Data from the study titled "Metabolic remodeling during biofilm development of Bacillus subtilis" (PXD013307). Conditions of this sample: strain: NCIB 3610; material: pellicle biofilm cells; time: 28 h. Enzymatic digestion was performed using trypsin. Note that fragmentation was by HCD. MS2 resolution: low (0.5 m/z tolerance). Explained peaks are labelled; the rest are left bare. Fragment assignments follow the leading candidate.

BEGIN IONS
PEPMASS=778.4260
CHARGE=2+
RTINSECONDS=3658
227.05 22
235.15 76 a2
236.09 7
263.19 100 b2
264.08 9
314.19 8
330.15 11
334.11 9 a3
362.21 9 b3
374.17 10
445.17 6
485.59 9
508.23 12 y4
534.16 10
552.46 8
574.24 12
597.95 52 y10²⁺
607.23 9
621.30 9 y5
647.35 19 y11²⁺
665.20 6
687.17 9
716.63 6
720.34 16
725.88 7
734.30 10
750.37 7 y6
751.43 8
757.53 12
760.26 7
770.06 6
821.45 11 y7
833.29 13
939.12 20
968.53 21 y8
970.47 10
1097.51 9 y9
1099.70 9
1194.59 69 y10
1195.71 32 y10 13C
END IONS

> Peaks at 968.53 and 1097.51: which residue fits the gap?
The two peaks differ by 128.98; this matches glutamate (E), residue mass 129.04.

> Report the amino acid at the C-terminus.
Lysine [K].

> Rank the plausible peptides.
YVVPEFAEITFLK
Confidence: 99%

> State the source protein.
Phenolic acid decarboxylase PadC (padC, O07006), residues 122 to 134.

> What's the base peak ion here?
At m/z 263.19: b2, corresponding to the first 2 residues (YV), charge 1+.